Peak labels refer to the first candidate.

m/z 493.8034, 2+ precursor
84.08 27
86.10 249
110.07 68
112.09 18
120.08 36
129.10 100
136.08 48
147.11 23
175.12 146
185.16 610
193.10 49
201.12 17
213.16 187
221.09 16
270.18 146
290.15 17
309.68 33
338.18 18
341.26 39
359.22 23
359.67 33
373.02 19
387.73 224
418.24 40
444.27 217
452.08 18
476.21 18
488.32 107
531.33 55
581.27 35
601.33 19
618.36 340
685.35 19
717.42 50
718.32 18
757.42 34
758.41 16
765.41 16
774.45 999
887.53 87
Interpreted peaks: y1 175.12, y2 290.15, y3 418.24, y4 531.33, y5 618.36, y5++ 309.68, y6 717.42, y6++ 359.22, y7 774.45, y7++ 387.73, y8 887.53, y8++ 444.27, b2 213.16, b3 270.18, y5-NH3 601.33, y7-NH3 757.42, a2 185.16, int SL 201.12, immonium K-NH3 84.08, immonium L/I 86.10, immonium R-NH3 112.09
Best candidate: VIGVSLKDR
Posterior probability: 99%
Modifications: none
Theoretical neutral mass: 985.5920 Da
Precursor mass error: +0.2 ppm
Cleavages seen: 8 of 8

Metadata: Sample organism: Prevotella intermedia ATCC 25611 = DSM 20706. Recorded for this sample: strain: ATCC 25611. Digestion enzyme: trypsin. The spectra were recorded on Orbitrap Fusion Lumos.